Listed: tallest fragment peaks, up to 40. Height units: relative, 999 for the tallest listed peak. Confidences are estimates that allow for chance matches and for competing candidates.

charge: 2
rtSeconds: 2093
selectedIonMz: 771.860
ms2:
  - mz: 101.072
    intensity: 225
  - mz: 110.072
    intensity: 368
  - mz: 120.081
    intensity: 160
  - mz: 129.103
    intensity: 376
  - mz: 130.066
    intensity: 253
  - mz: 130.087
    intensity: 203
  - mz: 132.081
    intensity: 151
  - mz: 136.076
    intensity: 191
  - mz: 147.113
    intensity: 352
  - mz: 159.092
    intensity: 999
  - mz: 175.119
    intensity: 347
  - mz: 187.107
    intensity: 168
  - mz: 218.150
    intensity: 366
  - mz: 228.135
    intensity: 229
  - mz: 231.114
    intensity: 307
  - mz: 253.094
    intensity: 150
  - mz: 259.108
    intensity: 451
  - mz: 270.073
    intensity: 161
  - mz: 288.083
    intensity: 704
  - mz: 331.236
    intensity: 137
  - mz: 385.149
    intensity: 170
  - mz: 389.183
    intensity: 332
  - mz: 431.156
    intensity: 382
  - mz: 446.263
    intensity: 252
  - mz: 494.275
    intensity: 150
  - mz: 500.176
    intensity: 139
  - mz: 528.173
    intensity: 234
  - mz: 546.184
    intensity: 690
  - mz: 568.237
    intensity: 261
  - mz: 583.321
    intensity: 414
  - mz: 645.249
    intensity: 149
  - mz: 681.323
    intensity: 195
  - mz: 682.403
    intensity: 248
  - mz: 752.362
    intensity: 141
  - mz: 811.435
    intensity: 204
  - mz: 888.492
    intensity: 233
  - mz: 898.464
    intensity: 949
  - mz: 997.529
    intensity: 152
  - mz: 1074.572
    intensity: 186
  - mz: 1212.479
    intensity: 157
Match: [Gln->pyro-Glu]-QFGDDVSEVHDIAK
Confidence in the match: confident, 99%
Calculated mass: 1541.6998 Da | Share of listed intensity explained: 63% | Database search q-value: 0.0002 | Neutral mass: 1541.705 Da
Fragment matches:
Imm-Q	101.072
Imm-H	110.072
Imm-F	120.081
y1-H2O	129.103
y1-NH3	130.087
y1	147.113
int. VS	187.107
y2	218.150
a2	231.114
int. HD	253.094
b2	259.108
int. GDD	288.083
y3	331.236
b4	431.156
y4	446.263
b5-H2O	528.173
b5	546.184
y5	583.321
b6	645.249
y7	811.435
y8	898.464
y9	997.529
b11	1212.479

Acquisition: Proteolysis: trypsin. MS instrument: Q Exactive.